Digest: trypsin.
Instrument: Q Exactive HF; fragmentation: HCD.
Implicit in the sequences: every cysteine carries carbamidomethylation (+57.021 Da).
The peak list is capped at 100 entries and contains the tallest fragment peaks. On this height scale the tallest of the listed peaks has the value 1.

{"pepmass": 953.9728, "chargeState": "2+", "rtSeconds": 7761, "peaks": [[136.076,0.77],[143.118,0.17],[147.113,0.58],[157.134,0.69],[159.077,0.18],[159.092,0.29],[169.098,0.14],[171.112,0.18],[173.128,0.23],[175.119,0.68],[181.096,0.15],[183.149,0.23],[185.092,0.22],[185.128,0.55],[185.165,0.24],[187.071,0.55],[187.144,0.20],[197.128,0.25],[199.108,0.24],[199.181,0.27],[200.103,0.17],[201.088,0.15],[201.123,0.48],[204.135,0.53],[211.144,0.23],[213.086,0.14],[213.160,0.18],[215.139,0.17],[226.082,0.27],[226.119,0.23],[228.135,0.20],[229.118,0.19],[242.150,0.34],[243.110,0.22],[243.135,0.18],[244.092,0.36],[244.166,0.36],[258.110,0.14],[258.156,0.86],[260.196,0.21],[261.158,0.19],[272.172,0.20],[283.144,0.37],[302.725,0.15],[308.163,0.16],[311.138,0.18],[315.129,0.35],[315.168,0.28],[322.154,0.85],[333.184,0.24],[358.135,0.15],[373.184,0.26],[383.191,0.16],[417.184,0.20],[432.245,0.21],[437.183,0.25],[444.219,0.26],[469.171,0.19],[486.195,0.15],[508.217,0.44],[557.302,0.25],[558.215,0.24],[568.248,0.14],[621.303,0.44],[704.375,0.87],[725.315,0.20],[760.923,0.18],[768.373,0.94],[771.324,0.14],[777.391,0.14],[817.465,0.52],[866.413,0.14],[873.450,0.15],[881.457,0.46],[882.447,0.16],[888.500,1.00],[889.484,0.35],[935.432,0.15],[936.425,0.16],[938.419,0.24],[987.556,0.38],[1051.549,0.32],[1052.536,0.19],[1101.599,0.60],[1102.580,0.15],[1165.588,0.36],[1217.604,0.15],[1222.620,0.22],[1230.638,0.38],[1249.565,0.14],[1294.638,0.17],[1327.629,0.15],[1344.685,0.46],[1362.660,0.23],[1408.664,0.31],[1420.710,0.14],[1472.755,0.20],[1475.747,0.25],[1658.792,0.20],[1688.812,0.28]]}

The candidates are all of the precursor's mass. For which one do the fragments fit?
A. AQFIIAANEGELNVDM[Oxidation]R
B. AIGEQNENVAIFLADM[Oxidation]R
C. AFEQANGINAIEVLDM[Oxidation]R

B (AIGEQNENVAIFLADM[Oxidation]R).

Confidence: very strong
Assigned peaks: a2 = 157.13; y1 = 175.12; b2 = 185.13; b3 = 242.15; y2-CH4SO = 258.16; internal GEQ = 315.13; y2 = 322.15; internal NEN = 358.14; y3-CH4SO = 373.18; y3 = 437.18; y4-CH4SO = 444.22; internal QNEN = 486.20; y4 = 508.22; y5-CH4SO = 557.30; y5 = 621.30; y6-CH4SO = 704.38; b7-NH3 = 725.32; y6 = 768.37; y7 = 881.46; b9-NH3 = 938.42; y9-CH4SO = 987.56; y9 = 1051.55; y10-CH4SO = 1101.60; y10 = 1165.59; y11 = 1294.64; y12-CH4SO = 1344.69; y12 = 1408.66; y13-CH4SO = 1472.76